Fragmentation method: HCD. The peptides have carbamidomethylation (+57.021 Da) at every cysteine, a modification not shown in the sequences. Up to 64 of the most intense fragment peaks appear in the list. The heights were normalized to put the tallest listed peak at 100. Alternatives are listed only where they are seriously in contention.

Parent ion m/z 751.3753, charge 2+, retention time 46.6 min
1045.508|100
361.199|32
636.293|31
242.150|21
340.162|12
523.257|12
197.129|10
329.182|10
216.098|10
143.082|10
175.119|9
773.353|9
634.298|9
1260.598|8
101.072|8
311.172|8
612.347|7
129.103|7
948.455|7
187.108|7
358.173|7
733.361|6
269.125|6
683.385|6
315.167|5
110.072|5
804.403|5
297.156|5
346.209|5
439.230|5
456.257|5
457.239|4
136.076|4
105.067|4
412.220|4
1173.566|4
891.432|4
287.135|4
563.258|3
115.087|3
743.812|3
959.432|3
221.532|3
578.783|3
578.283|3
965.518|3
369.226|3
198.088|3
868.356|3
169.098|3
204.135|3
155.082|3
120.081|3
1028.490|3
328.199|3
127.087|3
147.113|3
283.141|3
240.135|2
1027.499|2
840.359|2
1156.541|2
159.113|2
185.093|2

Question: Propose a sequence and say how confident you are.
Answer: AAVSQPGSAVASDWR
Confidence: very high, 99%

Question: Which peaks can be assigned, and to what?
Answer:
175.119: y(1)
361.199: y(2)
563.258: y(4)
634.298: y(5)
733.361: y(6)
804.403: y(7)
891.432: y(8)
948.455: y(9)
1045.508: y(10)
523.257: y(10)^2
1173.566: y(11)
1260.598: y(12)
143.082: b(2)
242.150: b(3)
329.182: b(4)
457.239: b(5)
1027.499: y(10)-18
1028.490: y(10)-17
1156.541: y(11)-17
578.283: y(11)-18^2
311.172: b(4)-18
439.230: b(5)-18
115.087: a(2)
127.087: int(PG-28)
155.082: int(PG)
159.113: int(VS-28)
169.098: int(VS-18)
187.108: int(VS)
198.088: int(SQ-18)
216.098: int(SQ)
283.141: int(QPG)
297.156: int(VSQ-18)
315.167: int(VSQ)
412.220: int(VSQP)
101.072: imm(Q)
578.783: y(11)-18^2 isotope

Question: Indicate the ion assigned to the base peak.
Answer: The peak at m/z 1045.508 belongs to y(10), i.e. the last 10 residues (PGSAVASDWR), charge 1+.

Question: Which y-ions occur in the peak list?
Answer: y1, y2, y4, y5, y6, y7, y8, y9, y10, y11 and y12.